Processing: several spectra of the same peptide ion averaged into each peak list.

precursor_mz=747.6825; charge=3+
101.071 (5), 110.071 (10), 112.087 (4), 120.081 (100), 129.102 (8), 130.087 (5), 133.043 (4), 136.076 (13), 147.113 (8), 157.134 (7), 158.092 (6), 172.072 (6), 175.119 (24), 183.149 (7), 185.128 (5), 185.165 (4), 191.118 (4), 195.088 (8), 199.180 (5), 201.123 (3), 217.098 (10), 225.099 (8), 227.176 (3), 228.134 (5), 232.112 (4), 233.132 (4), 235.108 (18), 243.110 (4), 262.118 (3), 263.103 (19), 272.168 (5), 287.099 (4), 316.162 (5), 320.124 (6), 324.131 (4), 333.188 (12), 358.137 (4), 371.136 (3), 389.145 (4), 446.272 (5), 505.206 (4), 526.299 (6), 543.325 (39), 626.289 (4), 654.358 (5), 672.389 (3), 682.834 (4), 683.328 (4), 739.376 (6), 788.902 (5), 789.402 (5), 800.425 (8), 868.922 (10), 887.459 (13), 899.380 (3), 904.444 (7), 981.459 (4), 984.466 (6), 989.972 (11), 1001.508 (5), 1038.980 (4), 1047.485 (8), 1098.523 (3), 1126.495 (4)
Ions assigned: {"y1": 175.119, "y3": 333.188, "y4": 446.272, "y5": 543.325, "y5++": 272.168, "y11++": 626.289, "y12++": 682.834, "y13++": 739.376, "y14++": 788.902, "y15++": 868.922, "y16++": 904.444, "y18++": 989.972, "y19++": 1047.485, "b2": 263.103, "b3": 320.124, "b5": 505.206, "y1-NH3": 158.092, "y3-NH3": 316.162, "y5-NH3": 526.299, "y6-NH3": 654.358, "y18-NH3++": 981.459, "y19-NH3++": 1038.980, "a2": 235.108, "int. GN": 172.072, "int. LL-CO": 199.180, "int. LL": 227.176, "int. LN": 228.134, "int. GNA": 243.110, "int. DGN": 287.099, "int. DGNA": 358.137, "Imm-Q": 101.071, "Imm-R-NH3": 112.087, "Imm-F": 120.081, "Imm-C(cam)": 133.043, "y12++ iso1": 683.328, "y14++ iso1": 789.402}
Best hit: FDGNAC(cam)VLLNNNSEQPIGTR, carrying a sodium ion in place of a proton (+21.982 Da) at an undetermined site 0.99
Protein match: Large ribosomal subunit protein uL14 (rplN, P0ADY3) | Protein's organism: Escherichia coli

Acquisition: Sample origin: Escherichia coli. Fragmentation = HCD.